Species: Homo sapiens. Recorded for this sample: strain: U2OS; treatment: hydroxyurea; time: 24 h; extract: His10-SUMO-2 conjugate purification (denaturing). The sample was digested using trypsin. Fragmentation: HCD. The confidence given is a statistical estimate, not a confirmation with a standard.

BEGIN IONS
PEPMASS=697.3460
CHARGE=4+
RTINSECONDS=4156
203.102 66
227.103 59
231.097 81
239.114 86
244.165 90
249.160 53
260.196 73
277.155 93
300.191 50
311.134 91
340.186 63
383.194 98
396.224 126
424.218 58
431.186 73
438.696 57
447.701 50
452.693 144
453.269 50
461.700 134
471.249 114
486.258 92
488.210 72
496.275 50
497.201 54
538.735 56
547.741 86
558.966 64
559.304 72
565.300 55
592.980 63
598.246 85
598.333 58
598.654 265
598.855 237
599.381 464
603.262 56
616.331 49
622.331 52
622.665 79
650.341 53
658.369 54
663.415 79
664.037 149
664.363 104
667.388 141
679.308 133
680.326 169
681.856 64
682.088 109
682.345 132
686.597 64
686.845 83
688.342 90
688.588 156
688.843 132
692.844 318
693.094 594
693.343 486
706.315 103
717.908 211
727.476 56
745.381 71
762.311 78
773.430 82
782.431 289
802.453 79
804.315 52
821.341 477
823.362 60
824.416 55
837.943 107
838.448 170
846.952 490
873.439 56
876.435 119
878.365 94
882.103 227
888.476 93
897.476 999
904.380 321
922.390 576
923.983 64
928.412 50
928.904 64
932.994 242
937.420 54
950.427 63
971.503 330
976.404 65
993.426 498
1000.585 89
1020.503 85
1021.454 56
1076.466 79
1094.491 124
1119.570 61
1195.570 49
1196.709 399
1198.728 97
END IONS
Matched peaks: int. TE-CO (203.102); int. PE (227.103); int. TE (231.097); int. TH (239.114); y2 (260.196); y5++ (300.191); int. PEI (340.186); b7-H2O++ (452.693); int. PEII (453.269); b7++ (461.700); b8-H2O++ (488.210); int. EETH (497.201); b9-H2O++ (538.735); b9++ (547.741); int. PVSWK (598.333); y15+++ (598.654); y10++ (598.855); y5 (599.381); b10-H2O++ (603.262); y16+++ (622.331); y16+++ 13C (622.665); y11++ (667.388); precursor-H2O++++ (692.844); precursor-NH3++++ (693.094); precursor-NH3++++ 13C (693.343); b5 (706.315); y12++ (717.908); y6 (727.476); y13-H2O++ (773.430); y13++ (782.431); b6-NH3 (804.315); b6 (821.341); y14-H2O++ (837.943); y14-NH3++ (838.448); y14++ (846.952); y22+++ (882.103); y15-H2O++ (888.476); y15++ (897.476); b7-H2O (904.380); b7 (922.390); y16-H2O++ (923.983); b16-H2O++ (928.412); b16-NH3++ (928.904); y16++ (932.994); b16++ (937.420); b8-NH3 (976.404); b8 (993.426); y8 (1000.585); b17-H2O++ (1021.454); b9-H2O (1076.466); y10 (1196.709)
Candidate sequences:
- [+43.0058]-VYREDDTATEETHPVSWKPEIIK, 0.99
Modified residues: carbamylation on the N-terminus
Chemical formula: C123H188N32O42
Intensity explained: 69%
Source protein: Pleiotropic regulator 1 (PLRG1, O43660)
Position in protein: 488-510
Organism: Homo sapiens
Neutral mass: 2785.355 Da
Order taken from the database: Y2-D5, P14-V15, P19-I21, I22-K23